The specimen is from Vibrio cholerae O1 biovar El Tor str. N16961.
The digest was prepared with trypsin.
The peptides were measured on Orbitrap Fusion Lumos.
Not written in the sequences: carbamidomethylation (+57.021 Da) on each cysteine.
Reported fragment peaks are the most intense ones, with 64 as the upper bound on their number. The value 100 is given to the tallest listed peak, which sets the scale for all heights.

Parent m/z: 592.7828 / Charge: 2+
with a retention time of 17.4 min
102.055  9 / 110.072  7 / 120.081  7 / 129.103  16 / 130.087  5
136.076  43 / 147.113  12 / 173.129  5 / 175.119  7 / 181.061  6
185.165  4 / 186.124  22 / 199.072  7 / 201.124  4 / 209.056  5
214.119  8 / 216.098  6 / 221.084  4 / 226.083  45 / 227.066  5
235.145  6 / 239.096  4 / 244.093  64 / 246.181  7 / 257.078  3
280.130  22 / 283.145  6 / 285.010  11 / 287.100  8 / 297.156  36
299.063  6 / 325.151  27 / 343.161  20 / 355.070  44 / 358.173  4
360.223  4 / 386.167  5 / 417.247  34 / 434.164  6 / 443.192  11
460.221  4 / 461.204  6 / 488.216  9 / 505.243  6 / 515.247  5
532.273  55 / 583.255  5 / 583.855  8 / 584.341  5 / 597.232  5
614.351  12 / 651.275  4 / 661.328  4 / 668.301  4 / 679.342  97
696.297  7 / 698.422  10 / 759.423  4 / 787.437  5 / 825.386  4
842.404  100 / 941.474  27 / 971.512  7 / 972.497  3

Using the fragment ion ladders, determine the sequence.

For the precursor at m/z 592.7828 in charge state 2+, the neutral mass is 1183.551 Da.

y series, reading in from the C-terminus, initial value water plus a proton (19.018):
y1 147.113: +128.095 = K
y2 246.181: +99.068 = V
y3 360.223: +114.042 = N
y4 417.247: +57.024 = G
y5 532.273: +115.026 = D
y6 679.342: +147.069 = F
y7 842.404: +163.062 = Y
y8 941.474: +99.070 = V
Going from the last y ion to the whole peptide (MH+): 243.08 = a gap, perhaps D + Q, or E + N, or G + W

The b series goes from the N-terminus, and its starting value is a proton (1.007):
b2 244.093: +243.086 = a gap, perhaps D + Q, or E + N, or G + W
b3 343.161: +99.068 = V

That gives {243.086}VYFDGNVK; these steps do not settle the rest.

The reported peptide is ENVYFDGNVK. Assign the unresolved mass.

Gap 243.086 -> EN (243.086)
Total: 1183.551 Da calculated, 1183.551 Da from the precursor.

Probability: 99%
Annotation: y1 (147.11) | y2 (246.18) | y3 (360.22) | y4 (417.25) | y5 (532.27) | y6 (679.34) | y7 (842.40) | y8 (941.47) | b2 (244.09) | b3 (343.16) | y1-H2O (129.10) | y1-NH3 (130.09) | y5-NH3 (515.25) | y6-H2O (661.33) | y7-NH3 (825.39) | b2-H2O (226.08) | b2-NH3 (227.07) | b3-H2O (325.15) | b4-H2O (488.22) | a1 (102.06) | a2 (216.10) | NV-CO internal (186.12) | NV internal (214.12) | DGN internal (287.10) | DGNV internal (386.17) | F immonium (120.08) | Y immonium (136.08)